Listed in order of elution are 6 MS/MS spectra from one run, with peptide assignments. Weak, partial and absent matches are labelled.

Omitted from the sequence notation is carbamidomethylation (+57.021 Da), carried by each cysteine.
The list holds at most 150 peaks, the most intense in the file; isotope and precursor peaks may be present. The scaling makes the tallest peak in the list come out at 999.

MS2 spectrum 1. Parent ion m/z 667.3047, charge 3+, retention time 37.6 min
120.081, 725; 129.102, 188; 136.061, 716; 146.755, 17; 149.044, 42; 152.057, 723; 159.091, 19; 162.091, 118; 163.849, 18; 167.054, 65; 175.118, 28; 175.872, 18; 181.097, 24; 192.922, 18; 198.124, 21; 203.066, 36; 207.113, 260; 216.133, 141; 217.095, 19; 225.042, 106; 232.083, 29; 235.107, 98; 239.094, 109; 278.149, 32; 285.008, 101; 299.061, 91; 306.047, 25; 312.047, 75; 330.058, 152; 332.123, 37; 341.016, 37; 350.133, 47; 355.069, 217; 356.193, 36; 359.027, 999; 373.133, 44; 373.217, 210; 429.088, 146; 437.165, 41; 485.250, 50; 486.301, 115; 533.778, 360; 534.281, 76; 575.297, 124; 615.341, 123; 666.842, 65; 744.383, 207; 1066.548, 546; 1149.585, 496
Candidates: {"FSDSTSKT[+79.9663]PPQEELPTR": "probable"}
Calculated mass: 1998.8936 Da
Protein's organism: Homo sapiens
Measured neutral mass: 1998.892 Da
Peak identities: 120.081 -> F immonium | 1066.548 -> y9 | 1149.585 -> y10-H3PO4 | 533.778 -> y9^2 | 207.113 -> a2 | 373.217 -> y3 | 744.383 -> y6 | 216.133 -> int SK | 575.297 -> y10-H3PO4^2 | 615.341 -> y5 | 486.301 -> y4 | 235.107 -> b2 | 534.281 -> y9^2 iso1 | 485.250 -> y8^2 | 350.133 -> b3 | 437.165 -> b4 | 332.123 -> b3-H2O | 203.066 -> int SD | 356.193 -> y3-NH3 | 175.118 -> y1 | 198.124 -> int SK-H2O | 217.095 -> b2-H2O

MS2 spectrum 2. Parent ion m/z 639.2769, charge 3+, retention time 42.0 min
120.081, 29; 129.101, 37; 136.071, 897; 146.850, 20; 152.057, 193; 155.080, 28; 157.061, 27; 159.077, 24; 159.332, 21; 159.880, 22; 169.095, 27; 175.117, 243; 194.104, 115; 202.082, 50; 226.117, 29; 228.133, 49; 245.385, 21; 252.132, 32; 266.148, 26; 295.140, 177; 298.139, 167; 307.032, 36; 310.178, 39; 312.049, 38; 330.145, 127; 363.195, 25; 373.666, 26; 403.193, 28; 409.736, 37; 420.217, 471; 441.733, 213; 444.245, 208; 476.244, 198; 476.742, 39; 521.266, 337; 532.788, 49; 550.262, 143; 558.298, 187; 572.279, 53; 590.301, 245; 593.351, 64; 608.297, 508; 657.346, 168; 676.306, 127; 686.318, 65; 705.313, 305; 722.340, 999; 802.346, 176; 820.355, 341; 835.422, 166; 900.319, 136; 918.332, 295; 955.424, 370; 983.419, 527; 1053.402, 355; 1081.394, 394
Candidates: {"[-17.0265]-QSLTHGS[+79.9663]SGYINSTGSTR": "possible", "[-17.0265]-QS[+79.9663]LTHGSSGYINSTGSTR": "unlikely", "[-17.0265]-QSLT[+79.9663]HGSSGYINSTGSTR": "unlikely"}
Protein's organism: Homo sapiens
Measured neutral mass: 1914.809 Da
Peak identities, taking the likeliest candidate: 722.340 -> y7 | 983.419 -> b10-H3PO4 | 608.297 -> y6 | 420.217 -> y4 | 1081.394 -> b10 | 1053.402 -> a10 | 820.355 -> b9-H3PO4 | 521.266 -> y5 | 705.313 -> y7-NH3 | 918.332 -> b9 | 175.117 -> y1 | 295.140 -> b6-H2O^2 | 835.422 -> y8 | 550.262 -> b5 | 900.319 -> b9-H2O | 676.306 -> b7-H3PO4 | 202.082 -> int NS | 228.133 -> int IN | 252.132 -> y5-H2O^2 | 403.193 -> y4-NH3 | 363.195 -> y3 | 159.077 -> int TG

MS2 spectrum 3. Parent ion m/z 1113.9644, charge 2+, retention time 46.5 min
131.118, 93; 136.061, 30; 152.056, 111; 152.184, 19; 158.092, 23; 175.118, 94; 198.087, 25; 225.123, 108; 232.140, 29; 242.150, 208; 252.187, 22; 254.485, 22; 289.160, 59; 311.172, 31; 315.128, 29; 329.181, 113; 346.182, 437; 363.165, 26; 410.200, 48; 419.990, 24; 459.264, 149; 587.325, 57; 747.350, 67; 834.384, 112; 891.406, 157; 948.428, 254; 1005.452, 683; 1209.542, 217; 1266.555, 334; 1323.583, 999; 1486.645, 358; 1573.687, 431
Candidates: {"LQSS[+79.9663]SASYGGGFGGGSCQLGGGR": "likely", "LQSSS[+79.9663]ASYGGGFGGGSCQLGGGR": "unlikely", "LQS[+79.9663]SSASYGGGFGGGSCQLGGGR": "unlikely"}
Protein's organism: Homo sapiens
Measured neutral mass: 2225.914 Da
Peak identities, taking the likeliest candidate: 1323.583 -> y15 | 1005.452 -> y11 | 346.182 -> y4 | 1573.687 -> y17 | 1486.645 -> y16 | 1266.555 -> y14 | 948.428 -> y10 | 1209.542 -> y13 | 242.150 -> b2 | 891.406 -> y9 | 459.264 -> y5 | 329.181 -> b3 | 834.384 -> y8 | 225.123 -> b2-NH3 | 175.118 -> y1 | 747.350 -> y7 | 289.160 -> y3 | 587.325 -> y6 | 311.172 -> b3-H2O | 232.140 -> y2 | 158.092 -> y1-NH3

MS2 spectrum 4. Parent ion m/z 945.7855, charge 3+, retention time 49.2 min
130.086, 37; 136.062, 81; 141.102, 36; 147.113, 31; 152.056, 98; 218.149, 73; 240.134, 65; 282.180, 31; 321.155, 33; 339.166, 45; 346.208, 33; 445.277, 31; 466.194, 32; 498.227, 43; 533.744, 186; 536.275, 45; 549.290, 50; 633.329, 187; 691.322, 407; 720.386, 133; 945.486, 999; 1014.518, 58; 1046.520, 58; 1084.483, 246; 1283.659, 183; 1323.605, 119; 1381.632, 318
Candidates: {"QEGPATQVDSAVGTLPATS[+79.9663]PQSTSVQAK": "probable"}
Calculated mass: 2834.3335 Da
Protein's organism: Homo sapiens
Measured neutral mass: 2834.335 Da
Peak identities: 691.322 -> y13^2 | 1381.632 -> y13 | 1084.483 -> b11 | 1283.659 -> y13-H3PO4 | 720.386 -> y7 | 1323.605 -> b14-H2O | 218.149 -> y2 | 1014.518 -> y10-H3PO4 | 130.086 -> y1-NH3 | 346.208 -> y3 | 466.194 -> b5-NH3 | 147.113 -> y1 | 282.180 -> int LPA | 445.277 -> y4

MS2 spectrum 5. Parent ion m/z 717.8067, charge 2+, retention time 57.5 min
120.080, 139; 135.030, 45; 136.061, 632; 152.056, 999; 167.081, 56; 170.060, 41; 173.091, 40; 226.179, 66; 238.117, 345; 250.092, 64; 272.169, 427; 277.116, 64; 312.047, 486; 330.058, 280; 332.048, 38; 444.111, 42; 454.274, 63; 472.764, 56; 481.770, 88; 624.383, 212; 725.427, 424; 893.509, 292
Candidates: {"FES[+79.9663]PATGILS[+79.9663]PR": "confident"}
Calculated mass: 1433.5993 Da
Protein's organism: Homo sapiens
Measured neutral mass: 1433.599 Da
Peak identities: 272.169 -> y2 | 725.427 -> y7-H3PO4 | 893.509 -> y9-H3PO4 | 624.383 -> y6-H3PO4 | 120.080 -> F immonium | 277.116 -> b2 | 454.274 -> y4-H3PO4 | 444.111 -> b3

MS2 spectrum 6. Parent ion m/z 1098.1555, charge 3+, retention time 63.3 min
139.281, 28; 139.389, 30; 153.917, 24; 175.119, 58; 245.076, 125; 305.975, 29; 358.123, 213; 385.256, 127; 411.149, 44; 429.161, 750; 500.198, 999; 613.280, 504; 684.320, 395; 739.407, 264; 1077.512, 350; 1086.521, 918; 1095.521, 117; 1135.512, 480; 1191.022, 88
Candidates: {"[+42.0106]-ADEAALALQPGGSPSAAGADREAAS[+79.9663]S[+79.9663]PAGEPLR": "likely", "[+42.0106]-ADEAALALQPGGS[+79.9663]PS[+79.9663]AAGADREAASSPAGEPLR": "unlikely"}
Protein's organism: Homo sapiens
Measured neutral mass: 3291.445 Da
Peak identities, taking the likeliest candidate: 500.198 -> b5 | 429.161 -> b4 | 613.280 -> b6 | 1135.512 -> y24-H3PO4^2 | 684.320 -> b7 | 739.407 -> y7 | 358.123 -> b3 | 385.256 -> y3 | 245.076 -> int DE | 175.119 -> y1 | 411.149 -> b4-H2O

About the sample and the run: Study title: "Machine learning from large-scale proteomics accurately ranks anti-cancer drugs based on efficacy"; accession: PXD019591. The sample derives from Homo sapiens. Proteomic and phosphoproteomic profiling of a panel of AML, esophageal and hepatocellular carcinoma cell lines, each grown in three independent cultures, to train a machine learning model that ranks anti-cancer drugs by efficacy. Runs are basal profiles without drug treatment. Protein cleavage by trypsin. MS used: Q Exactive Plus.